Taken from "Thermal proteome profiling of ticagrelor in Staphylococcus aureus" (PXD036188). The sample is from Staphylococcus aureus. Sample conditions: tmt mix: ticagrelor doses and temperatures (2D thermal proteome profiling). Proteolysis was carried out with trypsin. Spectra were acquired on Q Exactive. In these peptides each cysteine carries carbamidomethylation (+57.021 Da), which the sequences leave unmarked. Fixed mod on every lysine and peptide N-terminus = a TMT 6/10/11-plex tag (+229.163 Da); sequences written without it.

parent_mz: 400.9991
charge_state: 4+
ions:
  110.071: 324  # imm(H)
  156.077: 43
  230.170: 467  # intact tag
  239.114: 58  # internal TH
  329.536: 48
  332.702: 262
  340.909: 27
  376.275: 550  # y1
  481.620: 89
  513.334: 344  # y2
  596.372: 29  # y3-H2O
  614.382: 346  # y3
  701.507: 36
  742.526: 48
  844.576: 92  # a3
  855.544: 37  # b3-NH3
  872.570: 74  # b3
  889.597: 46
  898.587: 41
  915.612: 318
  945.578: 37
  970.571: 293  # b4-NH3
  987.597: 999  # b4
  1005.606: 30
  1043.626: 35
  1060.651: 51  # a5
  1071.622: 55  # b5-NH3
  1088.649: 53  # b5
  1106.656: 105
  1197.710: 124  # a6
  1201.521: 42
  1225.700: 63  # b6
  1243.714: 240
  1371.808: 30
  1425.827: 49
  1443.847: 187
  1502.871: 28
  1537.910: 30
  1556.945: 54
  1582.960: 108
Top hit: KREDTHK
Certainty: near certain
Formula: C61[13C]12H124N17[15N]3O19; Theoretical neutral mass: 1599.9665 Da; Error: +0.5 ppm; Matched intensity: 67%; Backbone bonds with an ion: 4 of 6; Protein match: Small ribosomal subunit protein uS7 (rpsG, P66615); Protein's organism: Staphylococcus aureus; Residues whose order the peaks leave open: K1-E3